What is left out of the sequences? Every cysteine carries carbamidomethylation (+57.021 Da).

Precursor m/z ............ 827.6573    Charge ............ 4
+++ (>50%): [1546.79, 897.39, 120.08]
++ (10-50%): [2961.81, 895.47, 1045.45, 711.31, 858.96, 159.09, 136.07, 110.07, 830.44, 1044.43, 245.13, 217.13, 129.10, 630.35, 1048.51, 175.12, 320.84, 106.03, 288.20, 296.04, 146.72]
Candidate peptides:
#1 ILNHIM[+15.9949]AVTTHALDIGAMTPFFWMFEER - 0.60
Observed mass: 3306.600 Da
Peak identities: 175.12 y1, 711.31 y5, 897.39 y6, 1546.79 b14, 830.44 b15(2+), 858.96 b16(2+), 217.13 int PF-CO, 245.13 int PF, 110.07 immonium H, 120.08 immonium F, 159.09 immonium W

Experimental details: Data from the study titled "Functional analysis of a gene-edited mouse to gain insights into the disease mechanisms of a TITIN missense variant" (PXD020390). The sample material stems from Mus musculus. Sample details: material: heart. For digestion, trypsin was used. Instrument for these spectra: Q Exactive.